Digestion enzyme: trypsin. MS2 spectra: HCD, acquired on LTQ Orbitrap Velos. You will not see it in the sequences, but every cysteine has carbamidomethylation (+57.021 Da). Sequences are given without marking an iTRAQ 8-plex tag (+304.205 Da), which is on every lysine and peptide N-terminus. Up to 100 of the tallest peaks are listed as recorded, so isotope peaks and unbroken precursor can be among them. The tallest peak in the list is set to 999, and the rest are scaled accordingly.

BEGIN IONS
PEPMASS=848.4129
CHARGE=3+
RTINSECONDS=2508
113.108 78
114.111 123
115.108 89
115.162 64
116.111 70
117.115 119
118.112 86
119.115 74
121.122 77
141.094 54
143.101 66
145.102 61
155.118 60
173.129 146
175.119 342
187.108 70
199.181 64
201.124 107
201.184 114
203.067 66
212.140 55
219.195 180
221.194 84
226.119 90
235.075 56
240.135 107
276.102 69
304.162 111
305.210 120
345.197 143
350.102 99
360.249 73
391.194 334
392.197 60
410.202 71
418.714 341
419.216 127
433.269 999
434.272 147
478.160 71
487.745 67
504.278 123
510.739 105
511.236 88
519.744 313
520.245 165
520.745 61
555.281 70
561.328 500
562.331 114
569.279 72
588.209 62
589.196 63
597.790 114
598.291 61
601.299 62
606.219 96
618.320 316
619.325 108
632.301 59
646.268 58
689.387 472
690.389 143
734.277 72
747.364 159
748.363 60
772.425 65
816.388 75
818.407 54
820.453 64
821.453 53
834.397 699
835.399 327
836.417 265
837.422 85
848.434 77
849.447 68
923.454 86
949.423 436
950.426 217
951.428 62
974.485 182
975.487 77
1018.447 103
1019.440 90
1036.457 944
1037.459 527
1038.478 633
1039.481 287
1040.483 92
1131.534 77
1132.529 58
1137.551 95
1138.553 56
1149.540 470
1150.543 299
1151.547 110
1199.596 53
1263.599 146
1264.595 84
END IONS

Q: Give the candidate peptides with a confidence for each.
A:
  QQQM[+15.9949]SDVGSILSDSENLSER (confidence 99%)

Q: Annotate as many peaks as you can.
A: 113.108 reporter, 114.111 reporter, 115.108 reporter, 116.111 reporter, 117.115 reporter, 118.112 reporter, 119.115 reporter, 121.122 reporter, 173.129 int SI-CO, 175.119 y(1), 201.124 int SI, 203.067 int SD, 235.075 int M[+15.9949]S, 276.102 int QM[+15.9949], 304.162 y(2), 305.210 cleaved tag, 350.102 int M[+15.9949]SD, 391.194 y(3), 392.197 y(3)+i, 433.269 b(1), 434.272 b(1)+i, 478.160 int QM[+15.9949]SD, 504.278 y(4), 561.328 b(2), 562.331 b(2)+i, 601.299 y(5)-NH3, 618.320 y(5), 619.325 y(5)+i, 689.387 b(3), 690.389 b(3)+i, 747.364 y(6), 748.363 y(6)+i, 772.425 b(4)-CH4SO, 816.388 y(7)-H2O, 818.407 b(4)-H2O, 834.397 y(7), 835.399 y(7)+i, 836.417 b(4), 837.422 b(4)+i, 923.454 b(5), 949.423 y(8), 950.426 y(8)+i, 951.428 y(8)+2i, 974.485 b(6)-CH4SO, 975.487 b(6)-CH4SO+i, 1018.447 y(9)-H2O, 1019.440 y(9)-H2O+i, 1036.457 y(9), 1037.459 y(9)+i, 1038.478 b(6), 1039.481 b(6)+i, 1040.483 b(6)+2i, 1131.534 y(10)-H2O, 1132.529 y(10)-H2O+i, 1137.551 b(7), 1138.553 b(7)+i, 1149.540 y(10), 1150.543 y(10)+i, 1151.547 y(10)+2i, 1263.599 b(9)-H2O, 1264.595 b(9)-H2O+i

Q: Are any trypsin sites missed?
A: None present.

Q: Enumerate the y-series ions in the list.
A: y1, y2, y3, y4, y5, y6, y7, y8, y9 and y10.

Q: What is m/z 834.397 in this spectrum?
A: m/z 834.397 is identified as y(7), representing the last 7 residues (SENLSER), charge 1+.

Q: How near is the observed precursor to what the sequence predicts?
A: The computed m/z is 848.4114; the error is therefore +1.8 ppm.